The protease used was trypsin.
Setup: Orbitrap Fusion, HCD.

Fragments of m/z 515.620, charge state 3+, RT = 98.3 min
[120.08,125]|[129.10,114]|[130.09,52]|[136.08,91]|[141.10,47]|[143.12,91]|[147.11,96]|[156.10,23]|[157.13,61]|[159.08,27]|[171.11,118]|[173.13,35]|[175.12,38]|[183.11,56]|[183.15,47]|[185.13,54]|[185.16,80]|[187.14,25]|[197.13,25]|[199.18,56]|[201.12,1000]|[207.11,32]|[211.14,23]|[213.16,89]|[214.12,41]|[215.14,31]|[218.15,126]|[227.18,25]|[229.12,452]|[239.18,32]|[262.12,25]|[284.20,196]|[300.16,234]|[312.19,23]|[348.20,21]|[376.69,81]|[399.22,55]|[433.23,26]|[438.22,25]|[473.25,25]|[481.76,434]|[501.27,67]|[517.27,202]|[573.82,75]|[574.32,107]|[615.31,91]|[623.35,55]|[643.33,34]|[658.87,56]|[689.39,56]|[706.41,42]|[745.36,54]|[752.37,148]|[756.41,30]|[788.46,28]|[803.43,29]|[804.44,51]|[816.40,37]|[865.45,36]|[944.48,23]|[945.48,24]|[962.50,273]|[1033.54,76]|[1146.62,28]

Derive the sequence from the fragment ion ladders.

From precursor m/z 515.620 and charge 3+, the neutral mass comes to 1543.838 Da.

y series, C-terminal end first, starting from the mass of water plus a proton (19.018):
y1 147.11: +128.09 = K
y2 218.15: +71.04 = A
y ion 501.27: +283.12 = possibly P + W (order not shown)
y ion 615.31: +114.04 = N
y ion 752.37: +137.06 = H
y ion 865.45: +113.08 = L/I
y ion 962.50: +97.05 = P
y ion 1033.54: +71.04 = A
y ion 1146.62: +113.08 = L/I
Going from the last y ion to the whole peptide (MH+): 398.23 = residues left unassigned

b ions, from the N-terminus, starting at a proton (1.007):
b2 229.12: +228.11 = possibly D + L/I, or E + V, or M + P (order not shown)
b3 300.16: +71.04 = A
b4 399.22: +99.06 = V

Sequence with mass gaps: <gap 228.11>AVLAPLHN<gap 283.12>AK. Each L may be isoleucine.

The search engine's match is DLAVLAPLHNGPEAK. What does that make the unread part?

228.11 Da is DL, whose residues add up to 228.111.
283.12 Da is GPE, whose residues add up to 283.117.
Its calculated mass is 1543.836 Da, and the precursor gives 1543.838.

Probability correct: 99%
Fragment matches: y1 = 147.11, y2 = 218.15, y5 = 501.27, y6 = 615.31, y7 = 752.37, y7²⁺ = 376.69, y8 = 865.45, y8²⁺ = 433.23, y9 = 962.50, y9²⁺ = 481.76, y10 = 1033.54, y10²⁺ = 517.27, y11 = 1146.62, y11²⁺ = 573.82, y12²⁺ = 623.35, y13²⁺ = 658.87, b2 = 229.12, b3 = 300.16, b4 = 399.22, y1-H2O = 129.10, y1-NH3 = 130.09, y9-NH3 = 945.48, y9-NH3²⁺ = 473.25, y14-H2O²⁺ = 706.41, a2 = 201.12, AV-CO internal = 143.12, LA-CO internal = 157.13, AV internal = 171.11, PL-CO internal = 183.15, LA internal = 185.13, VL-CO internal = 185.16, PL internal = 211.14, VL internal = 213.16, LAV internal = 284.20, PLH internal = 348.20